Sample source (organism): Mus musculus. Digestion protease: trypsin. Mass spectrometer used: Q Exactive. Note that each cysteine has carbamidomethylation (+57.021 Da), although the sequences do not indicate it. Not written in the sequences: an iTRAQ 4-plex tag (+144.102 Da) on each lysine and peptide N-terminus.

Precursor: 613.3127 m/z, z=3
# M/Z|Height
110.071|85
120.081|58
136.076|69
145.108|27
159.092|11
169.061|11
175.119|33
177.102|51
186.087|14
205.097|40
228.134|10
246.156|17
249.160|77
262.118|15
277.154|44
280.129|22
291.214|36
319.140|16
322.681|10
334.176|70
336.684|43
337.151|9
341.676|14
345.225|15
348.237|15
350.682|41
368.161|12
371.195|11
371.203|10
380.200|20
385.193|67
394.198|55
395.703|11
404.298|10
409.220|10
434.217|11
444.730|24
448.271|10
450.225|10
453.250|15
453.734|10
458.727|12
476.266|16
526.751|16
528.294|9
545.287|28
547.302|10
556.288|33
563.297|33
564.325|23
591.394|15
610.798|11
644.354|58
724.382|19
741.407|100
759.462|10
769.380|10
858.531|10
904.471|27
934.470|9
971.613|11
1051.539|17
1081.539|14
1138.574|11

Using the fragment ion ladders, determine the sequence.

Precursor neutral mass is 1836.916 Da (m/z 613.3127, charge state 3+).

Series: y; read from: C-terminus; start: water plus a proton (19.018):
y1 175.119: +156.101 = R
y3 434.217: +259.098 = a gap that may be C(+57.02) + V, or M + Q (this step gives no order)
y4 547.302: +113.085 = L/I
y5 644.354: +97.052 = P
y6 741.407: +97.053 = P
y7 904.471: +163.064 = Y
y8 1051.539: +147.068 = F
y9 1138.574: +87.035 = S
Remaining mass between the last y ion and MH+: 699.35 = a stretch that the mass alone does not identify

In the b series, reading runs from the N-terminus and begins at a proton (1.007):
b1 246.156: +245.149 = T with the terminal +144.10
b2 345.225: +99.069 = V
b3 476.266: +131.041 = M
b4 563.297: +87.031 = S

Given the precursor mass, the b ion at 563.297 and the y ion at 1138.574 break bonds that are 137.06 apart: H

The steps fix TVMSHSFYPPL[gap 259.098]R, where a mass stands for residues that they leave open. Leu and Ile weigh the same, so both are written L.

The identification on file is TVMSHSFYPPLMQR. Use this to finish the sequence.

The gap of 259.098 is MQ, calculated 259.099.
The whole peptide comes to 1836.914 Da, against 1836.916 measured.

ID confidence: secure
Fragment annotation: {"110.071": "H immonium", "120.081": "F immonium", "136.076": "Y immonium", "145.108": "intact tag", "175.119": "y1", "246.156": "b1", "322.681": "y5^2", "341.676": "b5-18^2", "345.225": "b2", "350.682": "b5^2", "371.203": "y6^2", "385.193": "b6-18^2", "394.198": "b6^2", "434.217": "y3", "448.271": "a3", "458.727": "b7-18^2", "476.266": "b3", "545.287": "b4-18", "547.302": "y4", "563.297": "b4", "644.354": "y5", "724.382": "y6-17", "741.407": "y6", "769.380": "b6-18", "904.471": "y7", "1051.539": "y8", "1138.574": "y9"}